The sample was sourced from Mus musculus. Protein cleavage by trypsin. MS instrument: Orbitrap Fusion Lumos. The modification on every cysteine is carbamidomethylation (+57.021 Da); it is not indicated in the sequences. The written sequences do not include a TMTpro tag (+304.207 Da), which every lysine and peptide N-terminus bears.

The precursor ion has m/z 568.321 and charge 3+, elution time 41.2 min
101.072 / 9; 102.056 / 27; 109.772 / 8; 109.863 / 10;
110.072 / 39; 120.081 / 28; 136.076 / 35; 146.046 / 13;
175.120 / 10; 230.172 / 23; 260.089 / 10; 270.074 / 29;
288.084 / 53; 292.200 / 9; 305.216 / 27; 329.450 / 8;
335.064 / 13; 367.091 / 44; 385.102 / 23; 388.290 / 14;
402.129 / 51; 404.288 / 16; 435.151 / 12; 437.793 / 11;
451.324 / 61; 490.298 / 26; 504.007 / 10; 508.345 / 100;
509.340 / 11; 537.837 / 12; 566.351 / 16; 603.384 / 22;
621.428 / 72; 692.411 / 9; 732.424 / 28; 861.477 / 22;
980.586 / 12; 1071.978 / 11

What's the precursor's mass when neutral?
The expression (m/z − 1.00728) × 3 evaluates to 1701.941 Da.

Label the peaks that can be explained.
451.324 → y1
566.351 → y2
490.298 → b2
603.384 → b3
732.424 → b4
861.477 → b5
102.056 → imm. E
136.076 → imm. Y
305.216 → whole tag

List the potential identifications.
ANLEELYDK [0.90]

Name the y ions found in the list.
y1 and y2.

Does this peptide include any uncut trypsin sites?
None were missed.

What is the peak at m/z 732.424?
m/z 732.424 is identified as b4, representing the first 4 residues (ANLE), charge 1+.

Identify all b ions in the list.
b2, b3, b4 and b5.